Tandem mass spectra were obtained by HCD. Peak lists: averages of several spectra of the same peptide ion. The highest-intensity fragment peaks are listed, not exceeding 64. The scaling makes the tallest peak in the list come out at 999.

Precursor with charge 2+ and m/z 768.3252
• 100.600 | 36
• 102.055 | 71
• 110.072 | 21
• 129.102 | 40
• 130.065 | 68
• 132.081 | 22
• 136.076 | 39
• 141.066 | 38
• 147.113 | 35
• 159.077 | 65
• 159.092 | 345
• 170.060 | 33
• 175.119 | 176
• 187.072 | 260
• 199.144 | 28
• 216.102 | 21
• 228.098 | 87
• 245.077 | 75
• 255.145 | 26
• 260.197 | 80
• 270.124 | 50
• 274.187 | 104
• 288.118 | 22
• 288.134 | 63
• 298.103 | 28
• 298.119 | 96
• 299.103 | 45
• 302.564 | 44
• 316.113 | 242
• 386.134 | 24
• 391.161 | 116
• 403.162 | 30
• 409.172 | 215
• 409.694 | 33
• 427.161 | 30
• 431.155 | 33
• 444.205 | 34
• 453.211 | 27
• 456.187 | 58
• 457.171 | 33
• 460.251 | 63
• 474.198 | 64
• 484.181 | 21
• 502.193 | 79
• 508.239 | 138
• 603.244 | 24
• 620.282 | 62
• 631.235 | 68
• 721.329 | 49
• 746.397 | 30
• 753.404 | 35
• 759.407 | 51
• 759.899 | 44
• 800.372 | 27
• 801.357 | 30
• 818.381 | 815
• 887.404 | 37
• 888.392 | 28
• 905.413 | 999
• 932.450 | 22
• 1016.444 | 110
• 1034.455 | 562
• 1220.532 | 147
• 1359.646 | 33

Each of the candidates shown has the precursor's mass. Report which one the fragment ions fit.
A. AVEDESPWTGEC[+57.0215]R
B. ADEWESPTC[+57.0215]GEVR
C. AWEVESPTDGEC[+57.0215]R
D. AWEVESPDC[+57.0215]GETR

B fits best. Counting the matched b and y ions gives 4 for A, 15 for B, 1 for C and 1 for D.

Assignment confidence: 99%
Annotation:
  102.055 immonium E
  159.077 a2
  159.092 immonium W
  175.119 y1
  187.072 b2
  245.077 int. DE
  274.187 y2
  288.118 a3
  298.103 b3-H2O
  316.113 b3
  403.162 int. WES
  409.694 y7++
  431.155 int. DEW
  444.205 y8-H2O++
  453.211 y8++
  460.251 y4
  474.198 a4
  484.181 b4-H2O
  502.193 b4
  603.244 a5
  620.282 y5
  631.235 b5
  721.329 y6
  800.372 y7-H2O
  801.357 y7-NH3
  818.381 y7
  887.404 y8-H2O
  888.392 y8-NH3
  905.413 y8
  1016.444 y9-H2O
  1034.455 y9
  1220.532 y10